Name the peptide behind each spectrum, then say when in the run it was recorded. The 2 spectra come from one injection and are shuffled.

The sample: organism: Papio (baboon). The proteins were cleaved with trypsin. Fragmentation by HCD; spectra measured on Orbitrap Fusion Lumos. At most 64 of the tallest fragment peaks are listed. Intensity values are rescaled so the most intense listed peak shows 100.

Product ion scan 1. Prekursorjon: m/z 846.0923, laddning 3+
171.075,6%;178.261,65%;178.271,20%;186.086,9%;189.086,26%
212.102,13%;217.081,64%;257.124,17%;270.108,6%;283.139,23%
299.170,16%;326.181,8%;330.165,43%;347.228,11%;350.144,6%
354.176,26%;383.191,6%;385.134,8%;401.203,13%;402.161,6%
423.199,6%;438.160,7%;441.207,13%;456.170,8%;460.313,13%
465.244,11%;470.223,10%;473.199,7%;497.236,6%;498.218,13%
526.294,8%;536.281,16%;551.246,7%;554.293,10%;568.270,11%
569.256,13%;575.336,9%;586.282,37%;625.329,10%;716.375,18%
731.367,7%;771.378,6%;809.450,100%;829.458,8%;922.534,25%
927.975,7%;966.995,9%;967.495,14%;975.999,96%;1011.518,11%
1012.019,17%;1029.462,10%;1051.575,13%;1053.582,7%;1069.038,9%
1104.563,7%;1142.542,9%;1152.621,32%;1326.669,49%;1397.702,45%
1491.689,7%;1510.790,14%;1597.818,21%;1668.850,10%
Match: SEIANAPGGAASLAC(+71.04)TELPHDLSLK
Conf.: 90%
Ions assigned:
186.086,int. AN
189.086,a2
212.102,int. PGG
217.081,b2
257.124,int. ANA
283.139,int. NAP
299.170,int. IAN
330.165,b3
347.228,y3
350.144,int. PHD
354.176,int. ANAP
383.191,b4-18
401.203,b4
441.207,int. PGGAAS
460.313,y4
497.236,b5-18
498.218,b5-17
526.294,y9^2
568.270,b6-18
569.256,b6-17
575.336,y5
586.282,b6
809.450,y7
922.534,y8
966.995,y19-18^2
967.495,y19-18^2 isotope
975.999,y19^2
1011.518,y20^2
1012.019,y20^2 isotope
1051.575,y9
1152.621,y10
1326.669,y11
1397.702,y12
1510.790,y13
1597.818,y14
1668.850,y15
Elution time: 61.9 minutes

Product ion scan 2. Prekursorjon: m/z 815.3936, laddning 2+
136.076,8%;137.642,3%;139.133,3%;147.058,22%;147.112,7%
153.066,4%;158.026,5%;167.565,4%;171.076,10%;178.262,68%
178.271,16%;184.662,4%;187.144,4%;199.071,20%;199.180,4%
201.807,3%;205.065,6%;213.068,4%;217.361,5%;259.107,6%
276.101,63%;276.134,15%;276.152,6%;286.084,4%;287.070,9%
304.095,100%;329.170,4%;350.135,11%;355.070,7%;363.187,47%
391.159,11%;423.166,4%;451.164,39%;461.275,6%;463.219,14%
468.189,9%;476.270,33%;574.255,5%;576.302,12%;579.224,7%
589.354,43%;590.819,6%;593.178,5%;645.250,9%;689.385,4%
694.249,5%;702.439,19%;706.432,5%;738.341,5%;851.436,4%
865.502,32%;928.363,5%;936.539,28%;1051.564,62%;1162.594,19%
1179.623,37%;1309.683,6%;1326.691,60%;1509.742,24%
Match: C(+57.02)E(+14.02)FQDAYILLSEK
Conf.: 90%
Ions assigned:
136.076,Imm-Y
147.112,y1
276.101,a2
276.134,int. FQ
276.152,y2
286.084,b2-18
304.095,b2
350.135,int. DAY
363.187,y3
391.159,int. FQD
423.166,a3
451.164,b3
461.275,int. AYIL
463.219,int. DAYI
476.270,y4
579.224,b4
589.354,y5
694.249,b5
702.439,y6
865.502,y7
936.539,y8
1051.564,y9
1162.594,y10-17
1179.623,y10
1326.691,y11
Elution time: 67.6 minutes